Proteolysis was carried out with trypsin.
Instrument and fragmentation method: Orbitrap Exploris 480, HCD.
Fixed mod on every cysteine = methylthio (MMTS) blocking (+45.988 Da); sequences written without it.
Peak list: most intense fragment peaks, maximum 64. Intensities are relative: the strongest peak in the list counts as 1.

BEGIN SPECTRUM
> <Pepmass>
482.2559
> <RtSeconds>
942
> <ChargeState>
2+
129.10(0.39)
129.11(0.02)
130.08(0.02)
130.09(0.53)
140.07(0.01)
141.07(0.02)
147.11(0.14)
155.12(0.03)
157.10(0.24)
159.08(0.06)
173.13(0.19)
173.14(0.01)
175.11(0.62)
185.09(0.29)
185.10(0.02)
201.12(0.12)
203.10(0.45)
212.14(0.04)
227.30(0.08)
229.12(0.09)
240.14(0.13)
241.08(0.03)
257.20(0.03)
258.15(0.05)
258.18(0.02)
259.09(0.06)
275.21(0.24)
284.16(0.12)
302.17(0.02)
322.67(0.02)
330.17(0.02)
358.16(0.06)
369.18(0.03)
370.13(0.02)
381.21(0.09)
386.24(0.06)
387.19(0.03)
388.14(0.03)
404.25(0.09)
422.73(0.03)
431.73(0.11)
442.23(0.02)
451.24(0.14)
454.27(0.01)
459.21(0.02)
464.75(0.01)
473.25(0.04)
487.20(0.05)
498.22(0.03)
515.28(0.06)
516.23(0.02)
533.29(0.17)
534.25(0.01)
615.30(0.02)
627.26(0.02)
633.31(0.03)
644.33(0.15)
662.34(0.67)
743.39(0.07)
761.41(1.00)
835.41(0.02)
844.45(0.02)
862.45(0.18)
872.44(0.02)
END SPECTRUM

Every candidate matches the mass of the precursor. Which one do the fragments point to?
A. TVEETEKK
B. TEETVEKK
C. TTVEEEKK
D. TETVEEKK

Candidate C. The counts of b and y ions that match are 8 for A, 5 for B, 11 for C and 6 for D.

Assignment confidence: 90%
Labelled peaks: 129.10 [y1-H2O] | 130.09 [y1-NH3] | 147.11 [y1] | 173.13 [TV-CO internal] | 175.11 [a2] | 185.09 [b2-H2O] | 201.12 [TV internal] | 203.10 [b2] | 229.12 [VE internal] | 241.08 [EE-H2O internal] | 257.20 [y2-H2O] | 258.15 [y4-H2O 2+] | 258.18 [y2-NH3] | 259.09 [EE internal] | 275.21 [y2] | 284.16 [b3-H2O] | 302.17 [b3] | 322.67 [y5-H2O 2+] | 330.17 [TVE internal] | 358.16 [VEE internal] | 369.18 [EEK-H2O internal] | 370.13 [EEE-H2O internal] | 381.21 [y6 2+] | 386.24 [y3-H2O] | 387.19 [EEK internal] | 388.14 [EEE internal] | 404.25 [y3] | 422.73 [y7-H2O 2+] | 431.73 [y7 2+] | 459.21 [TVEE internal] | 473.25 [parent-H2O 2+] | 487.20 [VEEE internal] | 515.28 [y4-H2O] | 516.23 [EEEK internal] | 533.29 [y4] | 644.33 [y5-H2O] | 662.34 [y5] | 743.39 [y6-H2O] | 761.41 [y6] | 844.45 [y7-H2O] | 862.45 [y7]